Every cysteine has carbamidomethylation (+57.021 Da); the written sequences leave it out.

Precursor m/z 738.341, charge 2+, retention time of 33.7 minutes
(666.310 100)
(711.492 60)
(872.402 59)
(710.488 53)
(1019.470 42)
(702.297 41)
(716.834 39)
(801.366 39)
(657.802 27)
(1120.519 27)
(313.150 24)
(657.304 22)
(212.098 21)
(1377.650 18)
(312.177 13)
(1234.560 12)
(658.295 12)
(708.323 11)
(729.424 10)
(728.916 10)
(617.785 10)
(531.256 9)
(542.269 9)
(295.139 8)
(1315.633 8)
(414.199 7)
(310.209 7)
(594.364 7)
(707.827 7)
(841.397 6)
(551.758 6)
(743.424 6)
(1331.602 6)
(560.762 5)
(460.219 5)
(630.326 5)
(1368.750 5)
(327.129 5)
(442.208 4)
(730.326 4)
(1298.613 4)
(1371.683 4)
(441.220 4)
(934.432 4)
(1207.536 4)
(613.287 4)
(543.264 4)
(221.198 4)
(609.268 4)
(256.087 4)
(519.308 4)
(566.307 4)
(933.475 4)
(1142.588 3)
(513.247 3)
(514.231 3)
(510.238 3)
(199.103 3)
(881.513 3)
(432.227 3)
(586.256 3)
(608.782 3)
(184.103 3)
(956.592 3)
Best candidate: [Carbamyl]-TPNTFAVCTEHR (99%)
Molecular formula: C61H94N20O21S
Calculated mass: 1474.6623 Da
Matched intensity: 54%
Bond coverage: 10 of 11
Protein's organism: Homo sapiens
Measured neutral mass: 1474.667 Da
Residues whose order the peaks leave open: H11-R12
Ion assignments:
(666.310 100) (y11(2+))
(711.492 60) (?)
(872.402 59) (y7)
(710.488 53) (?)
(1019.470 42) (y8)
(702.297 41) (y5)
(716.834 39) (?)
(801.366 39) (y6)
(657.802 27) (y11-NH3(2+))
(1120.519 27) (y9)
(313.150 24) (int(PNT))
(657.304 22) (?)
(212.098 21) (?)
(1377.650 18) (?)
(312.177 13) (y2)
(1234.560 12) (y10)
(658.295 12) (?)
(708.323 11) (?)
(729.424 10) (?)
(728.916 10) (?)
(617.785 10) (y10(2+))
(531.256 9) (int(PNTFA))
(542.269 9) (y4)
(295.139 8) (int(PNT-H2O))
(1315.633 8) (?)
(414.199 7) (?)
(310.209 7) (?)
(594.364 7) (?)
(707.827 7) (?)
(841.397 6) (?)
(551.758 6) (y9-H2O(2+))
(743.424 6) (?)
(1331.602 6) (y11)
(560.762 5) (y9(2+))
(460.219 5) (int(PNTF))
(630.326 5) (int(PNTFAV))
(1368.750 5) (?)
(327.129 5) (?)
(442.208 4) (?)
(730.326 4) (?)
(1298.613 4) (?)
(1371.683 4) (?)
(441.220 4) (y3)
(934.432 4) (?)
(1207.536 4) (?)
(613.287 4) (?)
(543.264 4) (?)
(221.198 4) (?)
(609.268 4) (y10-NH3(2+))
(256.087 4) (?)
(519.308 4) (?)
(566.307 4) (?)
(933.475 4) (?)
(1142.588 3) (?)
(513.247 3) (?)
(514.231 3) (?)
(510.238 3) (y8(2+))
(199.103 3) (?)
(881.513 3) (?)
(432.227 3) (?)
(586.256 3) (b5-H2O)
(608.782 3) (y10-H2O(2+))
(184.103 3) (?)
(956.592 3) (?)

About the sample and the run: Species: Homo sapiens. Recorded for this sample: strain: BT-474; material: cultured breast cancer cells; extract: full proteome, hydrophilic strong anion exchange fractionation; fraction: 5. Enzyme used for proteolysis: trypsin. Fragmentation by HCD.